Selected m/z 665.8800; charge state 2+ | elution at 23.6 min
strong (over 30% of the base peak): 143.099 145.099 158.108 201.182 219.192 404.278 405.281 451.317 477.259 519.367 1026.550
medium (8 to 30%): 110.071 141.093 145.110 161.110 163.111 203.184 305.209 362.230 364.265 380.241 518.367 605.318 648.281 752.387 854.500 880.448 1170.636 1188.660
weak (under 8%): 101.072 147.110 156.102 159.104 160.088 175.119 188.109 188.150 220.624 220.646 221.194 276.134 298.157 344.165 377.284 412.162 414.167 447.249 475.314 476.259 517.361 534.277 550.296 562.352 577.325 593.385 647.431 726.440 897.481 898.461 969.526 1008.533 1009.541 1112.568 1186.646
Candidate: [iTRAQ8plex]-GN[Deamidated]GAFQK[iTRAQ8plex]
Match probability: 99%
Modified residues: an iTRAQ 8-plex tag on the N-terminus, deamidation on N2 and an iTRAQ 8-plex tag on K7
Theoretical neutral mass: 1329.7502 Da
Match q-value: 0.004
Measured neutral mass: 1329.745 Da
Residues whose order the peaks leave open: none
Assignments: 451.317: y1 | 726.440: y3 | 854.500: y5 | 969.526: y6 | 362.230: b1 | 477.259: b2 | 534.277: b3 | 605.318: b4 | 752.387: b5 | 880.448: b6 | 562.352: y2-NH3 | 577.325: a4 | 276.134: GAF internal | 101.072: imm(Q) | 305.209: intact tag

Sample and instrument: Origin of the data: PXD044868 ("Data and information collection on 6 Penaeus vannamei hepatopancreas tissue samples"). The sample was sourced from Penaeus vannamei. Conditions of this sample: material: hepatopancreas; treatment: white spot syndrome virus infection; time: 12 h post infection. Proteins were cut into peptides with trypsin. The data come from Q Exactive HF.